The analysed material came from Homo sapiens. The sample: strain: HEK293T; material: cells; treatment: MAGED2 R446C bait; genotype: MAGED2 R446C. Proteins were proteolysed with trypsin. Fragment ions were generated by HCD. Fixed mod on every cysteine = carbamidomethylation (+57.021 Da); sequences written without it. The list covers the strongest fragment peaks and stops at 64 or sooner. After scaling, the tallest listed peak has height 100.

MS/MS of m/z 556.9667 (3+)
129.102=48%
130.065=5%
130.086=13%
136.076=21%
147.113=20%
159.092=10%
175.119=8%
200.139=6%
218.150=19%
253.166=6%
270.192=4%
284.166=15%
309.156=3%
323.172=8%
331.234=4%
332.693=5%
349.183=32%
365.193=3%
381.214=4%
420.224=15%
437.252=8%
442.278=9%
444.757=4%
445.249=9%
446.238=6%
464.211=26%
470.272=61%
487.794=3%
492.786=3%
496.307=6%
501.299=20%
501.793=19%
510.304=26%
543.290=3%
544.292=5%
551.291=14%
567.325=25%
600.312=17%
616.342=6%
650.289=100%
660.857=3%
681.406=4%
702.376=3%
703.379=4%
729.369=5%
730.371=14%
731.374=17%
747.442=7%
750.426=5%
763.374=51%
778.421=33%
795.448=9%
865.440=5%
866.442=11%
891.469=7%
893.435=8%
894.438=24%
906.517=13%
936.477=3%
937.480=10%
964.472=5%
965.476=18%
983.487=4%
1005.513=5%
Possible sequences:
1. LRAEPPNKLWDSSR: 99%
Theoretical neutral mass: 1667.8744 Da; Mass error: +2.3 ppm; Species: Homo sapiens
Marked peaks: 159.092 [Imm-W] | 175.119 [y1] | 253.166 [b2-NH3] | 270.192 [b2] | 284.166 [b5++] | 309.156 [internal PPN] | 332.693 [b6++] | 349.183 [y3] | 437.252 [internal PPNK] | 442.278 [a4] | 444.757 [b8-H2O++] | 445.249 [b8-NH3++] | 446.238 [y7++] | 464.211 [y4] | 470.272 [b4] | 501.299 [b9-H2O++] | 501.793 [b9-NH3++] | 510.304 [b9++] | 543.290 [internal KLWD] | 551.291 [precursor-NH3+++] | 567.325 [b5] | 600.312 [y10++] | 650.289 [y5] | 660.857 [b11++] | 750.426 [a7] | 763.374 [y6] | 778.421 [b7] | 891.469 [y7] | 906.517 [b8] | 1005.513 [y8]